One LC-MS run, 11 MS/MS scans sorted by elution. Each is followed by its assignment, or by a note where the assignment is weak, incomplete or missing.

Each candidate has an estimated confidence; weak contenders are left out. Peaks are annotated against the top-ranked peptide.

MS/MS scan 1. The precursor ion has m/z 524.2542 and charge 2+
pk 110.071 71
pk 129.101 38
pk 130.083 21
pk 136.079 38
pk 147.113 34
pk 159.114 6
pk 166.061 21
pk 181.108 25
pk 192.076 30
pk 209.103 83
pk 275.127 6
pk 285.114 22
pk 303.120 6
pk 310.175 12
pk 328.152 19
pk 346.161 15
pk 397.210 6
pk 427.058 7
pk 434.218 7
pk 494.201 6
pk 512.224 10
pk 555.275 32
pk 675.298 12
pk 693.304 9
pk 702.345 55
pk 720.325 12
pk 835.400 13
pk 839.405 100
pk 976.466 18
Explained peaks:
  839.405 y(7)
  209.103 b(2)
  110.071 imm H
  702.345 y(6)
  129.101 y(1)-H2O
  136.079 imm Y
  147.113 y(1)
  555.275 y(5)
  181.108 a(2)
  328.152 b(3)-H2O
  976.466 y(8)
  346.161 b(3)
  720.325 b(7)-H2O
  310.175 y(2)
  397.210 y(3)
  275.127 int. HH
Call: AHHFGTSYK
ID confidence: 99%
Competing matches: none close
Precursor error: +0.4 ppm | Bonds covered: 7 of 8

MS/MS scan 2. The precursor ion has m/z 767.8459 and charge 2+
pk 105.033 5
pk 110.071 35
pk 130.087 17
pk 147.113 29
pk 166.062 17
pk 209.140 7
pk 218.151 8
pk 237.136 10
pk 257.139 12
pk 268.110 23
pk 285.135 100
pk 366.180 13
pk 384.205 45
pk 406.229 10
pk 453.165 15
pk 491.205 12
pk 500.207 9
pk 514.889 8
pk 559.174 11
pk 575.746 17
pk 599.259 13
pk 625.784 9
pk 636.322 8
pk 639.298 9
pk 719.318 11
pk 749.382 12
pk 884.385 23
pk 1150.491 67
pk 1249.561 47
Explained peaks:
  285.135 b(2)
  1150.491 y(10)
  1249.561 y(11)
  384.205 b(3)
  110.071 imm H
  147.113 y(1)
  884.385 y(8)
  130.087 y(1)-NH3
  575.746 y(10)++
  366.180 int. VHE
  491.205 b(8)-H2O++
  257.139 a(2)
  237.136 int. HV
  406.229 y(4)
  500.207 b(8)++
  636.322 y(6)
  218.151 y(2)
  209.140 int. HV-CO
Call: FHVHEC(mmts)VTESTAK at M+1
ID confidence: 99%
Competing matches: none close
Bonds covered: 8 of 12

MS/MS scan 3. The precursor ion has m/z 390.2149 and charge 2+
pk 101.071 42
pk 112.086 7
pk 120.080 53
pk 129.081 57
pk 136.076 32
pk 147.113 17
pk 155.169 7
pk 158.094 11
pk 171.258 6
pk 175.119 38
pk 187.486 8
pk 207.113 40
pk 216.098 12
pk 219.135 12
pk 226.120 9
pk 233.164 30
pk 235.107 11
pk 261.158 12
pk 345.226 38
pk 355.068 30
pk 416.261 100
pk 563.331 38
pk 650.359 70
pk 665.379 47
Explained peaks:
  416.261 y(4)
  650.359 y(6)
  120.080 imm F
  101.071 a(2)
  207.113 int. SF-CO
  563.331 y(5)
  345.226 y(3)
  175.119 y(1)
  216.098 b(3)
  235.107 int. SF
  158.094 y(1)-NH3
  112.086 imm R-NH3
Call: GASFAGLR at M+1
ID confidence: 99%
Competing matches: none close
Bonds covered: 5 of 7

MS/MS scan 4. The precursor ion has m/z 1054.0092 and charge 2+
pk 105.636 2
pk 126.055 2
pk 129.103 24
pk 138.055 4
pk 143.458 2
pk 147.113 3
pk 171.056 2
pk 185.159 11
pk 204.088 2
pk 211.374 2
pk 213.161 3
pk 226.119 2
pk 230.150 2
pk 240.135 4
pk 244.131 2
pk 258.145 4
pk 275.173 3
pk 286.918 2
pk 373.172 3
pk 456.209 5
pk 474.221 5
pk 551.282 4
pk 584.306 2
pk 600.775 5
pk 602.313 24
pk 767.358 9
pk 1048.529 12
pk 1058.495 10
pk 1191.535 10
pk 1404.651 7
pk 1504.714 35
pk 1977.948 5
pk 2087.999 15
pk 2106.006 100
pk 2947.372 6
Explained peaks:
  1504.714 y(13)
  129.103 y(1)-H2O
  602.313 b(5)
  1048.529 y(9)
  1058.495 b(9)
  767.358 y(6)
  456.209 b(4)-H2O
  474.221 b(4)
  1977.948 y(17)
  258.145 y(2)-NH3
  551.282 y(4)
  275.173 y(2)
  373.172 b(3)
  147.113 y(1)
  226.119 b(2)-H2O
  584.306 b(5)-H2O
  244.131 b(2)
Call: KDETKPEETPIASEFEQK at M+1
ID confidence: 90%
Competing matches: none close
Bonds covered: 10 of 17 | Taxon: Arabidopsis thaliana

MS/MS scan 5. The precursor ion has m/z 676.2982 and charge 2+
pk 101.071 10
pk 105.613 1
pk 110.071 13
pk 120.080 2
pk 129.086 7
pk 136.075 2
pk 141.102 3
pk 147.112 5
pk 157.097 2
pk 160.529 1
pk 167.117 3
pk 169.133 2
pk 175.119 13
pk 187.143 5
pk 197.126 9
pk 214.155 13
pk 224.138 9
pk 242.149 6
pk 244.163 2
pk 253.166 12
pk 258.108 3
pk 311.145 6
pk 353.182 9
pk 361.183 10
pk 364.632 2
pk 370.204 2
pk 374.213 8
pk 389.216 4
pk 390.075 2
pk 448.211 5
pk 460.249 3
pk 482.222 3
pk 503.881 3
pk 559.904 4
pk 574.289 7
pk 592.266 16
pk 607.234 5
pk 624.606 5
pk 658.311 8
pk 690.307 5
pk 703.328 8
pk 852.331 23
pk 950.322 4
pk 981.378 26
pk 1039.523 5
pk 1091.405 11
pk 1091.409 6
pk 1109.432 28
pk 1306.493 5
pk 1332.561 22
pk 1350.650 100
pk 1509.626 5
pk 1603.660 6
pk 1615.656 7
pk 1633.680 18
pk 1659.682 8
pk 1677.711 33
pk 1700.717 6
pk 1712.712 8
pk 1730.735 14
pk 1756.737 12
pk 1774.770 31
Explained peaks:
  1109.432 y(9)
  981.378 y(8)
  852.331 y(7)
  214.155 a(2)
  175.119 y(1)
  101.071 a(1)
  361.183 y(3)
  224.138 b(2)-H2O
  353.182 b(3)-NH3
  703.328 y(6)
  574.289 y(5)
  1091.409 y(9)-H2O
  242.149 b(2)
  482.222 b(4)-NH3
  460.249 y(4)
  370.204 b(3)
Call: QLQEC(mmts)ENVGER at M+1
ID confidence: 90%
Competing matches: none close
Bonds covered: 8 of 10

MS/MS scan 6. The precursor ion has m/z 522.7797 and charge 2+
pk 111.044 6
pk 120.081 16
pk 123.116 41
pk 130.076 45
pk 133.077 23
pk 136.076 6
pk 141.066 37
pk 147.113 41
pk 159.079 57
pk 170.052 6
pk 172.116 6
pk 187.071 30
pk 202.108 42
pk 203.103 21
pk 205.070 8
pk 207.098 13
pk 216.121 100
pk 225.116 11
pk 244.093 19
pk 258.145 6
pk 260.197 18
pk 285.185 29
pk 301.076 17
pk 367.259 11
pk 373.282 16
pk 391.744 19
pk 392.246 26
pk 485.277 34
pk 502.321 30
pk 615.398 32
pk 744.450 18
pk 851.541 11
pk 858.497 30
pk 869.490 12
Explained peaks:
  159.079 a(2)
  147.113 y(1)
  615.398 y(5)
  187.071 b(2)
  502.321 y(4)
  858.497 y(7)
  744.450 y(6)
  260.197 y(2)
  373.282 y(3)
Call: GENEIELLK
ID confidence: 99%
Competing matches: none close
Precursor error: -4.8 ppm | Bonds covered: 7 of 8

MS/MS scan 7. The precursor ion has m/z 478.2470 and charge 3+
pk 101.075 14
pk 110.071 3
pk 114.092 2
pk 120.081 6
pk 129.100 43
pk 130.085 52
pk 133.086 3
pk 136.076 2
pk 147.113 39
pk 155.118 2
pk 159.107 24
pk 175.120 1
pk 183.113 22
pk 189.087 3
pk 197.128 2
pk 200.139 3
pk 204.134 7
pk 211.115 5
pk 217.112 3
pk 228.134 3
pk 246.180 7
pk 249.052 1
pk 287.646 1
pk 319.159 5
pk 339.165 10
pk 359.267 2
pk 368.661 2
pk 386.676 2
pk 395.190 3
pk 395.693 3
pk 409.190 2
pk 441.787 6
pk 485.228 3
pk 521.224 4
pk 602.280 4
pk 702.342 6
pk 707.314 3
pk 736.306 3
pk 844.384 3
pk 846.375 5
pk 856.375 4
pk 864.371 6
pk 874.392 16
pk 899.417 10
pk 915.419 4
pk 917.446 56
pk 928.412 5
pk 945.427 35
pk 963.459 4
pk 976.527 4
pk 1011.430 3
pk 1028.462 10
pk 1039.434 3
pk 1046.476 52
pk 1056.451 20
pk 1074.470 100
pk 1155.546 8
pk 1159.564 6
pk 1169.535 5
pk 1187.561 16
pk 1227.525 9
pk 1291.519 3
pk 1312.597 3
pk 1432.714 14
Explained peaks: nothing assigned
Call: not identified

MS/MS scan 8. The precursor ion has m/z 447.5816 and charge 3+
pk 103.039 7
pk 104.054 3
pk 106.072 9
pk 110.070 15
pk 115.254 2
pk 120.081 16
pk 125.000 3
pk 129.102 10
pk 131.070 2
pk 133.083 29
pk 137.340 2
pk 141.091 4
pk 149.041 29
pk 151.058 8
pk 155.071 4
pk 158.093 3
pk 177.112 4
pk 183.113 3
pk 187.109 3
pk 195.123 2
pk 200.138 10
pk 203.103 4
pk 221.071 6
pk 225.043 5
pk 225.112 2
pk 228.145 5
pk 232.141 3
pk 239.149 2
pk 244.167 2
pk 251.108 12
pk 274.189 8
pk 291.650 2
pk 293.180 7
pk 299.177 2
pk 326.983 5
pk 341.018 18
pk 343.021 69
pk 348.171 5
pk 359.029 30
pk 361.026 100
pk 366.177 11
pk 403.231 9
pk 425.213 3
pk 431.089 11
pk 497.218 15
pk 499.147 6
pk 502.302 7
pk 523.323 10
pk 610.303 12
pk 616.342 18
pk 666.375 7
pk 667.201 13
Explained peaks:
  616.342 y(5)
  110.070 imm H
  497.218 b(4)
  610.303 b(5)
  366.177 b(3)
  403.231 y(3)
  274.189 y(2)
  502.302 y(4)
  348.171 b(3)-H2O
  158.093 y(1)-NH3
  104.054 imm M
Call: HLDMILNVEVR at M+2
ID confidence: 99%
Competing matches: none close
Bonds covered: 7 of 10

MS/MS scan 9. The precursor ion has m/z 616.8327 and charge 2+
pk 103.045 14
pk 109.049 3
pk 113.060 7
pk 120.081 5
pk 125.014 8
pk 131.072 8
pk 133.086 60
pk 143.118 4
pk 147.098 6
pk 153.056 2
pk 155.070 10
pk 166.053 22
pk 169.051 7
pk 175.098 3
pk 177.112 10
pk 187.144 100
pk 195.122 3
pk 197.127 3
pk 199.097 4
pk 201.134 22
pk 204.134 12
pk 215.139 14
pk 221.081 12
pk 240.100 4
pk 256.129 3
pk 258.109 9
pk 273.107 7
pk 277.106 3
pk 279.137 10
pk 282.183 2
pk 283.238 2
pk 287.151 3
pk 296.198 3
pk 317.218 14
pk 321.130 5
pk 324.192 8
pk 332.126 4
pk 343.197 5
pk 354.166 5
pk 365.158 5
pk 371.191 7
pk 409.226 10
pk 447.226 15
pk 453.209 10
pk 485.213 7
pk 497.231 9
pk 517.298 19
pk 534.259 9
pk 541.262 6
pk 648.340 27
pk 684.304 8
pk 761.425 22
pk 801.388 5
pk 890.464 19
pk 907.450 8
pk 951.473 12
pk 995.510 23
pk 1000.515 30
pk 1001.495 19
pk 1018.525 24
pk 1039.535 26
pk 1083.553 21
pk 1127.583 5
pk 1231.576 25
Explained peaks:
  187.144 a(2)
  1000.515 y(9)-H2O
  648.340 y(6)
  1018.525 y(9)
  761.425 y(7)
  890.464 y(8)
  1001.495 y(9)-NH3
  517.298 y(5)
  317.218 y(3)
  215.139 b(2)
  204.134 y(2)
  371.191 int. IQE
  343.197 b(3)
  332.126 int. MAE
  197.127 b(2)-H2O
Call: TIQELMAELGK
ID confidence: 99%
Competing matches: none close
Precursor error: +2.1 ppm | Bonds covered: 7 of 10

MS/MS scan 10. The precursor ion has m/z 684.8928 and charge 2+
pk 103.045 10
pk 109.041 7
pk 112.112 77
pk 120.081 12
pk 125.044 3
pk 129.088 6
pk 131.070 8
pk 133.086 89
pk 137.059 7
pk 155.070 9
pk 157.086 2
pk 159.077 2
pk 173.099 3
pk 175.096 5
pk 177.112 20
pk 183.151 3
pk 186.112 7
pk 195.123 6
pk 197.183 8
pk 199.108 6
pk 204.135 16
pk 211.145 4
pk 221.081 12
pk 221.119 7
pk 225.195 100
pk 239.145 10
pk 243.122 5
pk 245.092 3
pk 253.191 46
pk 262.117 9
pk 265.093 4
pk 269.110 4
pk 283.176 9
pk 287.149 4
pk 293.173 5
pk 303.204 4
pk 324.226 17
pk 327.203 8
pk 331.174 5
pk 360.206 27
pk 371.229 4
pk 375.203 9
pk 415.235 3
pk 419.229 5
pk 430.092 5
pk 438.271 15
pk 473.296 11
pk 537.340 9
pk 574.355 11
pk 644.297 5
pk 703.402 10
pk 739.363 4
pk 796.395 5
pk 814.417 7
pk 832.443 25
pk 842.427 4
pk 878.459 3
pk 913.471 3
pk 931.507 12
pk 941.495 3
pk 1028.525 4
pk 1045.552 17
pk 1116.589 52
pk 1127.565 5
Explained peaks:
  225.195 a(2)
  112.112 a(1)
  1116.589 y(11)
  253.191 b(2)
  832.443 y(8)
  1045.552 y(10)
  324.226 b(3)
  204.135 y(2)
  438.271 b(4)
  931.507 y(9)
  574.355 y(6)
  703.402 y(7)
  537.340 b(5)
  327.203 int. IGVG
  371.229 int. TIGV
  303.204 y(3)
  1028.525 y(10)-NH3
  878.459 b(8)-H2O
Call: (+26)-ILANVEETIGVGK
ID confidence: 85%
Competing matches: other 15%
Precursor error: +3.7 ppm | Bonds covered: 8 of 12

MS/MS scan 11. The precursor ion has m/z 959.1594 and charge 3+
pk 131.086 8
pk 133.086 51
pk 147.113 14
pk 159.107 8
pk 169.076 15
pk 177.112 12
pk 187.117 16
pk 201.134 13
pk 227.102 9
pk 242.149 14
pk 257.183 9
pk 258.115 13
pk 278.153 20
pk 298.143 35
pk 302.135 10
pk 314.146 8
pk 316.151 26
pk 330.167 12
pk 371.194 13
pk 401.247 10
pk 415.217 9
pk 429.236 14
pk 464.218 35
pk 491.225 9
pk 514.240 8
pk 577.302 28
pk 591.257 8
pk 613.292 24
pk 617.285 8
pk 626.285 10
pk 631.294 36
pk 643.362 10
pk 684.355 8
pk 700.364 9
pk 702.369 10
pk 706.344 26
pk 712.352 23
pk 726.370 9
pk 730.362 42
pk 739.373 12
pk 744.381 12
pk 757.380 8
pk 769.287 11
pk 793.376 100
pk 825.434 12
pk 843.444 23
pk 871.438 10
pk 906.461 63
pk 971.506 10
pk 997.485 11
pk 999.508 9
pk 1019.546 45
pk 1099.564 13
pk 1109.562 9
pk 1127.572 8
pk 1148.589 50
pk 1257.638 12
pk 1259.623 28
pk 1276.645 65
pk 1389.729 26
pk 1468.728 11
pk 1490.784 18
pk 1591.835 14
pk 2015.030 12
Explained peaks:
  793.376 y(7)
  1276.645 y(11)
  906.461 y(8)
  1148.589 y(10)
  1019.546 y(9)
  730.362 b(7)
  631.294 b(6)
  298.143 b(3)-H2O
  464.218 y(4)
  577.302 y(5)
  1259.623 y(11)-NH3
  1389.729 y(12)
  706.344 y(6)
  316.151 b(3)
  843.444 b(8)
  712.352 b(7)-H2O
  278.153 y(2)
  1490.784 y(13)
  429.236 b(4)
  1591.835 y(14)
  147.113 y(1)
  242.149 int. IQ
  371.194 int. IQE
  1099.564 b(10)
  825.434 b(8)-H2O
  330.167 int. SEI
  2015.030 y(18)-H2O
  1468.728 b(14)-H2O
  971.506 b(9)
  702.369 a(7)
  302.135 int. SDV
  415.217 int. ISDV
  314.146 int. QQG
Call: VSEISDVIQQGQTTIQELISELGEMK
ID confidence: 99%
Competing matches: none close
Precursor error: +1.1 ppm | Bonds covered: 20 of 25

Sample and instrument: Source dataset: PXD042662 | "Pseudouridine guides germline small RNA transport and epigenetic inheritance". Biological source: Arabidopsis thaliana. The study asks whether pseudouridine marks inherited germline small RNAs in Arabidopsis and mouse. This proteomics part immunoprecipitates GFP-tagged NHP2, a cofactor of the pseudouridine synthase DKC1, from Arabidopsis plants and compares it with control immunoprecipitations from wild-type Col-0 plants to find interacting proteins such as Argonautes. The sample: extract: anti-GFP immunoprecipitation. Digestion of the proteins employed trypsin. Acquisition was done on Orbitrap Exploris 480.